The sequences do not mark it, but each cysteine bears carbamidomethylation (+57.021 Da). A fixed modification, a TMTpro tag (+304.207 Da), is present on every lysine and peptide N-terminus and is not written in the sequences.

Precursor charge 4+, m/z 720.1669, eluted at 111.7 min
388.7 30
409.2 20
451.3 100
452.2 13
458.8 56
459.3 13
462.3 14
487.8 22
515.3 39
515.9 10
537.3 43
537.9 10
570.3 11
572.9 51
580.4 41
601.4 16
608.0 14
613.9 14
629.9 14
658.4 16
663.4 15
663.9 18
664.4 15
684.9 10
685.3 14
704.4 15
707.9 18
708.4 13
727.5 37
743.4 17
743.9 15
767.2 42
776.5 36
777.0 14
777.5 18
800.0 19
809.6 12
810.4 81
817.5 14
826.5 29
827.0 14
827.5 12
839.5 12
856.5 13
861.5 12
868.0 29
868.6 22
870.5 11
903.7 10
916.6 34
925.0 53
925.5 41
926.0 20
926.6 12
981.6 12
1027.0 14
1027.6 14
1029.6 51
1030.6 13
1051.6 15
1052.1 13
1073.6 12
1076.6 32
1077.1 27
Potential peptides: {"NGVELVLPVDVLVSTDFPDLK": "secure, 99%"}
Modified residues: only the fixed ones; Mass error: -0.4 ppm; Explained intensity: 29%; Cleavages seen: 8 of 20; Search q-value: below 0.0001; Measured neutral mass: 2876.638 Da; Stretches of unproven order: N1-E4, P8-L12, S14-F17, P18-L20
Fragment assignments:
388.7 y4++
451.3 y1
452.2 y1 M+1
704.4 b4
776.5 y4
777.0 b12++
817.5 b5
826.5 b13++
916.6 b6
925.0 y14++
981.6 y15++
1029.6 b7
1030.6 b7 M+1
1051.6 b17++

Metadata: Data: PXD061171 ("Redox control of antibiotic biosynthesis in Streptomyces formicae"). The biological source of the sample is Streptomyces formicae. Sample details: material: whole-cell biomass; medium: SFM agar; time: 5 days growth. Protease for the digest: trypsin. The measurements used Orbitrap Eclipse as the mass spectrometer and CID for fragmentation. Fragment tolerance: 0.5 m/z.